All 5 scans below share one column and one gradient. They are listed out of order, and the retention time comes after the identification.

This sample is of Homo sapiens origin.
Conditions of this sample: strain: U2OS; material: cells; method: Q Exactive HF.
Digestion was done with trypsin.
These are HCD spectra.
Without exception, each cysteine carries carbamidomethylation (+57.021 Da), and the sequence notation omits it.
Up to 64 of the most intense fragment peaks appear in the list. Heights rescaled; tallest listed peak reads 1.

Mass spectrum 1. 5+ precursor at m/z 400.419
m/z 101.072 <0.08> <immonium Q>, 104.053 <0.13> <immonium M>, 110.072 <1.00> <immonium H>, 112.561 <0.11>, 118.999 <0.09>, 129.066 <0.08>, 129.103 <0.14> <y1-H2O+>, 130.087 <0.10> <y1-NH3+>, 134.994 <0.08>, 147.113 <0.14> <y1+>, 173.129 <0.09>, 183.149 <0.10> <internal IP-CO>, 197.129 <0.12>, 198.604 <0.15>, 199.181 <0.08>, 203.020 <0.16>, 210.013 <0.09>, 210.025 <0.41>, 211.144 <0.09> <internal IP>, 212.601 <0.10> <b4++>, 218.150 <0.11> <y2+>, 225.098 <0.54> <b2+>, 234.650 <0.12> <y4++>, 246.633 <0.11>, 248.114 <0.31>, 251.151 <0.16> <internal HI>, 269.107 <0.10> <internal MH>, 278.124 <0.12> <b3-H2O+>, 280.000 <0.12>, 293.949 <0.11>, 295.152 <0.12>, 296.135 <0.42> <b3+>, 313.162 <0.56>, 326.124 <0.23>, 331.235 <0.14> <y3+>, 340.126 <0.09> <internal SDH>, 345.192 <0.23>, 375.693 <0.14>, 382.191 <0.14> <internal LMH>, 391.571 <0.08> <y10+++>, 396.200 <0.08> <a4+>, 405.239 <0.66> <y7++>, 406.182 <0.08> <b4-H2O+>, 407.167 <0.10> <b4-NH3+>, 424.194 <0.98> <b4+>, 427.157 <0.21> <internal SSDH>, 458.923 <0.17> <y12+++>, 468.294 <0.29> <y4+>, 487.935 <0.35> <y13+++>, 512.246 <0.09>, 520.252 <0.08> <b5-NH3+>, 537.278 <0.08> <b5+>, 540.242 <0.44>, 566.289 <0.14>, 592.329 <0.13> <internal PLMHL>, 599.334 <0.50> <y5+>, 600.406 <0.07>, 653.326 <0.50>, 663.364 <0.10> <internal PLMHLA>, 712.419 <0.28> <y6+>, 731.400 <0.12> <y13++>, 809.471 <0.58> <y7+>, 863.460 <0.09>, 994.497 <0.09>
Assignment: HSAQLSSDHIIPLMHLAK (very strong)
Recorded at 81.1 min

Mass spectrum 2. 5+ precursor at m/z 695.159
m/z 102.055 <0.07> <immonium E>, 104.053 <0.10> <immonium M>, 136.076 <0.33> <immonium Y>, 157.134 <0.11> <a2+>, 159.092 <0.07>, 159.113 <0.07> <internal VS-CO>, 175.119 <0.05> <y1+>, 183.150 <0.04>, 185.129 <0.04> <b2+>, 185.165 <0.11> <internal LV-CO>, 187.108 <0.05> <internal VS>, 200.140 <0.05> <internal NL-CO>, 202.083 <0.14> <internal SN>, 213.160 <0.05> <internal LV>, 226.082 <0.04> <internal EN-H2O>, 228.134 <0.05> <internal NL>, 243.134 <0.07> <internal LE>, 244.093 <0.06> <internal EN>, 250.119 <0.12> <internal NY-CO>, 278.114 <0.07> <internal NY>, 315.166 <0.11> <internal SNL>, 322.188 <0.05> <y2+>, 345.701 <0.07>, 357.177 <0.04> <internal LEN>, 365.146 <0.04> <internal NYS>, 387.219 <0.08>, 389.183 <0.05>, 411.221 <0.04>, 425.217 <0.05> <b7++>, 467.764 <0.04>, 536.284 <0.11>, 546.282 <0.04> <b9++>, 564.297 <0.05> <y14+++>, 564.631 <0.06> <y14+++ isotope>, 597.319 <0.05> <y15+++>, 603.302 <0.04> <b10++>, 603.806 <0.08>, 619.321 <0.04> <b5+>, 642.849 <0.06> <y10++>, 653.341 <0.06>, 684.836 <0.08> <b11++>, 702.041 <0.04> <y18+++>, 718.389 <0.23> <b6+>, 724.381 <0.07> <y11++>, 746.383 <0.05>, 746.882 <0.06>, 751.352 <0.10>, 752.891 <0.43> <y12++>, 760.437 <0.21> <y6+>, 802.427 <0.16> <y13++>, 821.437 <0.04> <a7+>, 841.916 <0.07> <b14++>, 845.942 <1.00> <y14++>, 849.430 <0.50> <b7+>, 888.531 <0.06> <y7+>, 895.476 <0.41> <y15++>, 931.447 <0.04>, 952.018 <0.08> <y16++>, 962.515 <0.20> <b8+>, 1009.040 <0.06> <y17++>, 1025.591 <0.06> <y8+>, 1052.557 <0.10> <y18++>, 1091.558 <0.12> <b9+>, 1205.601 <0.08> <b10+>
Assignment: ALYRDVMLENYSNLVSVGYCVHKPEVIFR (very strong)
Recorded at 126.0 min

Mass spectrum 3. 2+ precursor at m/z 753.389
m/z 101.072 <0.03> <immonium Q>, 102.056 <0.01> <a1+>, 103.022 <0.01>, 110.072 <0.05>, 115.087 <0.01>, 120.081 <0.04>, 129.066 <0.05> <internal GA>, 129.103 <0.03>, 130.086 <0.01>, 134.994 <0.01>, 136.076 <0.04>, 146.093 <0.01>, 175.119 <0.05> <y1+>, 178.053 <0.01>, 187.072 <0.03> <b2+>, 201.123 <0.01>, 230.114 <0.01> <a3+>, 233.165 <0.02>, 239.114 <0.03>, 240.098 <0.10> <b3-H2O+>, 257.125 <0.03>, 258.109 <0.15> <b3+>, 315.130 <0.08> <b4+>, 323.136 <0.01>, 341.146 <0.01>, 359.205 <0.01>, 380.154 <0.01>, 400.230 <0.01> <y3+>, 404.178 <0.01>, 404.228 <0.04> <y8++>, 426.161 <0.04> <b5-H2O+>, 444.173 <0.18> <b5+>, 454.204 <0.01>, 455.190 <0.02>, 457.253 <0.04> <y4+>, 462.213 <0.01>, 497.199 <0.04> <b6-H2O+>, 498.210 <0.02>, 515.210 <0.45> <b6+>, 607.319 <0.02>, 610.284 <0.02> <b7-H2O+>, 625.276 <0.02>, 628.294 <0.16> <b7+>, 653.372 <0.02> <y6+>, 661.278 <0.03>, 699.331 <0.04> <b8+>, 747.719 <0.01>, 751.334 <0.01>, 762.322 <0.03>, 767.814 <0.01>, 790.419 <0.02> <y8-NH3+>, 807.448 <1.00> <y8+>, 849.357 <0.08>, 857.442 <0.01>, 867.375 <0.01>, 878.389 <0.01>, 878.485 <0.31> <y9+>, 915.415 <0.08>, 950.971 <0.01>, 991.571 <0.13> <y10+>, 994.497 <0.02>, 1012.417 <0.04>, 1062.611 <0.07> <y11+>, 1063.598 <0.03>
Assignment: [Acetyl]-SGAGEALAPGPVGPQR (very strong)
Recorded at 67.6 min

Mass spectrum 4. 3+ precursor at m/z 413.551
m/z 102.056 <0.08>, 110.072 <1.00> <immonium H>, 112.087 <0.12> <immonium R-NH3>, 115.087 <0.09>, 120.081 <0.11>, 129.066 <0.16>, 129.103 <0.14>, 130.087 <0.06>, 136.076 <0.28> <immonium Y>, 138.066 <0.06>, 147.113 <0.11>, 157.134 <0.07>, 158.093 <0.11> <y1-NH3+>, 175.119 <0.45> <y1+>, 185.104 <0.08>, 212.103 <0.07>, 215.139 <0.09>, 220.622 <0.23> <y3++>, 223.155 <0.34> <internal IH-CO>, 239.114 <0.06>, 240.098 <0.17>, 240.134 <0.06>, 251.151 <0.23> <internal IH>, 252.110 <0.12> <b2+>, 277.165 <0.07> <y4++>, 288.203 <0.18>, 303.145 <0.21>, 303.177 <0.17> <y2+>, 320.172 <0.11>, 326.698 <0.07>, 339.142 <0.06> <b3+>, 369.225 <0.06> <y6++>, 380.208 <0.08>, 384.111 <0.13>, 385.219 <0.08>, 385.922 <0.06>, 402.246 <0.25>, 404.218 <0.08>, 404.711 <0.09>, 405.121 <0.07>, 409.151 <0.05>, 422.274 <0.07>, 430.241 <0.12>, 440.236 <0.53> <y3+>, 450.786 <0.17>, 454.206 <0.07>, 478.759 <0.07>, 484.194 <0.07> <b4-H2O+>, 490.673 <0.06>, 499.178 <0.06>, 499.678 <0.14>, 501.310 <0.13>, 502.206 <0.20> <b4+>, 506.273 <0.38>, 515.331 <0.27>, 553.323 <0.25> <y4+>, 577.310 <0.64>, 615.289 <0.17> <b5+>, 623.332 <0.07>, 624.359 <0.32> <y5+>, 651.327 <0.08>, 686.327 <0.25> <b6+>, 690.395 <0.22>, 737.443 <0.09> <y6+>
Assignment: HNSYLAIHQR (very strong)
Recorded at 14.2 min

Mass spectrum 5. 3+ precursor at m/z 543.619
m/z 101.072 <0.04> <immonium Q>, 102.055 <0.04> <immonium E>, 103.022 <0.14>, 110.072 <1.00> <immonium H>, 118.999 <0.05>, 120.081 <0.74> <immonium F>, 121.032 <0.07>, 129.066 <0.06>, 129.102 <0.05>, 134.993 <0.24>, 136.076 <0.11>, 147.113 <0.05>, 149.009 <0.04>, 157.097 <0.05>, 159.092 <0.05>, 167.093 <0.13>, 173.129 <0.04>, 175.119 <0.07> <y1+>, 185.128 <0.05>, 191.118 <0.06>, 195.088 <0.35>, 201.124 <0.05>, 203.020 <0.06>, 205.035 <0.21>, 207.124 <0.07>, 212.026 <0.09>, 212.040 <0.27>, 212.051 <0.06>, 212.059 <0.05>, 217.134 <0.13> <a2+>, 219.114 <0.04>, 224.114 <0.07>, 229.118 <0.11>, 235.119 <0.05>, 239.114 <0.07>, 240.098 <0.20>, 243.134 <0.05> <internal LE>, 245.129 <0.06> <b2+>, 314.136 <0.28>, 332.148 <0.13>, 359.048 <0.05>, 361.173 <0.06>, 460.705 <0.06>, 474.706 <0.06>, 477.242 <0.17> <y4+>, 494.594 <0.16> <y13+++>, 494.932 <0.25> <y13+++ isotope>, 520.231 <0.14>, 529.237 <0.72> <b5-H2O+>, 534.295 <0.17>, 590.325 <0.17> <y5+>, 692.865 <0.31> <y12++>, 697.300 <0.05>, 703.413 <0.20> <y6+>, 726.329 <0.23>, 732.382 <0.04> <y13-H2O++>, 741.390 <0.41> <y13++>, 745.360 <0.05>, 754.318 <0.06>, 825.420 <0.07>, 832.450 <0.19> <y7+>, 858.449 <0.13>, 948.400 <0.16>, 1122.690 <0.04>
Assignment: FPSQSHLELINTSR (very strong)
Recorded at 70.2 min